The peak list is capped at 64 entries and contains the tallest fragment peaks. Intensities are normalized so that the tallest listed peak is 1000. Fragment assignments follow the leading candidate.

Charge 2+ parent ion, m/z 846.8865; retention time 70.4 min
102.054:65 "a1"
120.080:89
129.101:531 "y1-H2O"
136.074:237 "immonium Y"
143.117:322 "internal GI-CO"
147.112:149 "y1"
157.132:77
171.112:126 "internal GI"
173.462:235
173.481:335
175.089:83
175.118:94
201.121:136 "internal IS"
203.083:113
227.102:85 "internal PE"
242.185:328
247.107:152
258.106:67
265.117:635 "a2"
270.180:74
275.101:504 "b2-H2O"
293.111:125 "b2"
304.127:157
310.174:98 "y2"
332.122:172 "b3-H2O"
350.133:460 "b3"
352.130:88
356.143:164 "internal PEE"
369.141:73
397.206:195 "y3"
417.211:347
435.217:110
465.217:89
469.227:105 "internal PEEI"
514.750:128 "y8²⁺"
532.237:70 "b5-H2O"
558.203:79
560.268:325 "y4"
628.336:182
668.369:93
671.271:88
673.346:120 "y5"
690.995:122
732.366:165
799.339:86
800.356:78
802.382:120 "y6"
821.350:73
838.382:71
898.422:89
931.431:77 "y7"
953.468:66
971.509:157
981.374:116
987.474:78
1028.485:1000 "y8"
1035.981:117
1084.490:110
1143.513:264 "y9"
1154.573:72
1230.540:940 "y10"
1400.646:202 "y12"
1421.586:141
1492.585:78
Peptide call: EYGISDPEEIYSYK
Assignment confidence: confident
Modifications: none
Matched intensity: 62%
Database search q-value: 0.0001
Observed mass: 1691.758 Da

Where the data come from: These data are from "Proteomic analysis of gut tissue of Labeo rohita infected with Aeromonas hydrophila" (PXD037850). The sample was obtained from Labeo rohita. Sample details: material: intestine tissue; treatment: vehicle (PBS injection); time: 48 hours post infection. The proteins underwent trypsin digestion. For these measurements the instrument was Orbitrap Fusion and fragmentation was done by HCD.